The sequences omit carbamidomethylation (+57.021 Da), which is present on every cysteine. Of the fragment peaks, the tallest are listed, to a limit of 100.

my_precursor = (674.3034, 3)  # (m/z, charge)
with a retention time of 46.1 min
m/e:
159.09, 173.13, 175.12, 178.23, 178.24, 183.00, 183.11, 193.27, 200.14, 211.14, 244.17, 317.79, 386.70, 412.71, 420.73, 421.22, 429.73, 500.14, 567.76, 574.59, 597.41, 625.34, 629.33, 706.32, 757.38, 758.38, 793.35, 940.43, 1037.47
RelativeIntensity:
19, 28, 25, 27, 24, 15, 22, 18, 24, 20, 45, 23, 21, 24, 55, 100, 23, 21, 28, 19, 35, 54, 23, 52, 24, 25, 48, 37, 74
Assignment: QVHAGNLS[Phospho]PPFSGGSTCPK (0.90)
Modified residues: phosphorylation on S8; Elemental formula: C83H130N25O30PS; Theoretical neutral mass: 2019.8874 Da; Matched intensity: 28%; Bonds covered: 5 of 18; Protein match: OTU domain-containing protein 7B (Otud7b, B2RUR8); Protein's organism: Mus musculus; Stretches of unproven order: Q1-S8, P10-F11, G13-C17, P18-K19
Fragment assignments: a_2 (200.14) | y_2 (244.17) | y_11^2+ (567.76) | y_7 (706.32) | y_8 (793.35) | y_10 (1037.47)

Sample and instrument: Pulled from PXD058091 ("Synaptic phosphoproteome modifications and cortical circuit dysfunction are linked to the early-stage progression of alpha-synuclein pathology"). The sample was taken from Mus musculus. Sample conditions: strain: C57; material: sensorimotor cortex homogenate; treatment: alpha-synuclein preformed fibrils; time: 3 months post-injection; extract: phosphopeptide enrichment (PolyMAC). The digest was prepared with trypsin. Instrument and fragmentation method: Orbitrap Fusion Lumos, HCD.